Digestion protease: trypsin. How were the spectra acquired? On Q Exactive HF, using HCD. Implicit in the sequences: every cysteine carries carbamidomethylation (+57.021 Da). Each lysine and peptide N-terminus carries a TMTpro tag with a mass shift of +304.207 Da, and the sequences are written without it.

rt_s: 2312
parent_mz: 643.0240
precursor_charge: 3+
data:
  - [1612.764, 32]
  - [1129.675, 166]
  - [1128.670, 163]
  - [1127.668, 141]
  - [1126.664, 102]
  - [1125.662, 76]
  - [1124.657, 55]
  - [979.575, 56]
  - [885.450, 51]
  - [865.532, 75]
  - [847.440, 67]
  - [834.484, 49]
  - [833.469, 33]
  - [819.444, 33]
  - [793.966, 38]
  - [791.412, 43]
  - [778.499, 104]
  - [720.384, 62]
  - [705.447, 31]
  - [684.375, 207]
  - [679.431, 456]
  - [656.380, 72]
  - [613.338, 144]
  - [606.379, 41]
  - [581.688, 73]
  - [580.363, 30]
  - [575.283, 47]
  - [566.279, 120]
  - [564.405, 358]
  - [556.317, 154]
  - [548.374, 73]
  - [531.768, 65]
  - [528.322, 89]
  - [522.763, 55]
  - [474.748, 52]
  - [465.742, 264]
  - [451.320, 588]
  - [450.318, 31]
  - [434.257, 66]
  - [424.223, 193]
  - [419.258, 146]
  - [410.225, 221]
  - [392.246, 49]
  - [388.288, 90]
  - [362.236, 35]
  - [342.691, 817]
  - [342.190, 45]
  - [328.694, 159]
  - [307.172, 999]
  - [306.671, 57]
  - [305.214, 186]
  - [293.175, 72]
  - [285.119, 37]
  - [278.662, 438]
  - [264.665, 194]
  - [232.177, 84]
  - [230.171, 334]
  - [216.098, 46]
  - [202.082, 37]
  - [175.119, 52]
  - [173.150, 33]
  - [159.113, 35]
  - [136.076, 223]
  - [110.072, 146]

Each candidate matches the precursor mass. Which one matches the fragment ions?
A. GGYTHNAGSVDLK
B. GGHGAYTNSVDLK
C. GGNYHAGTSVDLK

Candidate B. Matched b and y ions: 9 for A, 19 for B and 9 for C.

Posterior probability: 99%
Fragment matches: 110.072 = immonium H | 136.076 = immonium Y | 202.082 = int. NS | 216.098 = int. TN | 278.662 = b3++ | 305.214 = tag ion | 307.172 = b4++ | 342.691 = b5++ | 362.236 = b1 | 419.258 = b2 | 424.223 = b6++ | 451.320 = y1 | 465.742 = b7-H2O++ | 474.748 = b7++ | 522.763 = b8-H2O++ | 528.322 = a3 | 531.768 = b8++ | 556.317 = b3 | 564.405 = y2 | 566.279 = b9-H2O++ | 575.283 = b9++ | 613.338 = b4 | 656.380 = a5 | 679.431 = y3 | 684.375 = b5 | 778.499 = y4 | 819.444 = a6 | 847.440 = b6 | 865.532 = y5 | 979.575 = y6